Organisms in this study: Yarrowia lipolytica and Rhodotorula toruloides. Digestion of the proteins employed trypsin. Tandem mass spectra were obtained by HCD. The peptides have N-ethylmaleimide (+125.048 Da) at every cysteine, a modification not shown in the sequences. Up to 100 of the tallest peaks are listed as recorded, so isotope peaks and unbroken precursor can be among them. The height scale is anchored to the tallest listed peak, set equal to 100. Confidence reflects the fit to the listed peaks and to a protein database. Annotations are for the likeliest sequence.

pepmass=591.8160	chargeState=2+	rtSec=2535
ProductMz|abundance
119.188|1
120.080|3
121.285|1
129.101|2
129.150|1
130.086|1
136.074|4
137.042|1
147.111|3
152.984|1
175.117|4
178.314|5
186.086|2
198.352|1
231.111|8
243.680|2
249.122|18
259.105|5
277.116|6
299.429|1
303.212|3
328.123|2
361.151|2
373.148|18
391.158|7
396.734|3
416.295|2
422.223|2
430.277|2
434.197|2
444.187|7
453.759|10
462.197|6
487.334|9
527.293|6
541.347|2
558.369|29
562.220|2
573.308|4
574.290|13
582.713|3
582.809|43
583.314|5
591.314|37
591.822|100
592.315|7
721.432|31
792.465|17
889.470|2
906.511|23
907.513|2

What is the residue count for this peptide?
Peptide length = 10 residues.

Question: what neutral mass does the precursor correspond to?
1181.617 Da, calculated as (m/z − 1.00728) × 2.

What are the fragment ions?
147.111 is y1 +K; 303.212 is y2 +R; 416.295 is y3 +L; 487.334 is y4 +A; 558.369 is y5 +A; 721.432 is y6 +Y; 792.465 is y7 +A; 396.734 is y7^2; 906.511 is y8 +N; 453.759 is y8^2; 527.293 is y9^2 +F; 277.116 is b2 +EF; 391.158 is b3 +N; 462.197 is b4 +A; 129.101 is y1-18; 130.086 is y1-17; 541.347 is y5-17; 259.105 is b2-18; 373.148 is b3-18; 444.187 is b4-18; 249.122 is a2; 434.197 is a4; 582.809 is precursor-18^2; 186.086 is int. NA; 120.080 is immonium F; 136.074 is immonium Y; 583.314 is precursor-18^2+i; 907.513 is y8+i

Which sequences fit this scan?
  EFNAYAALRK | 99%

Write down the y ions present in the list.
y1, y2, y3, y4, y5, y6, y7, y8 and y9.

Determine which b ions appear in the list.
b2, b3 and b4.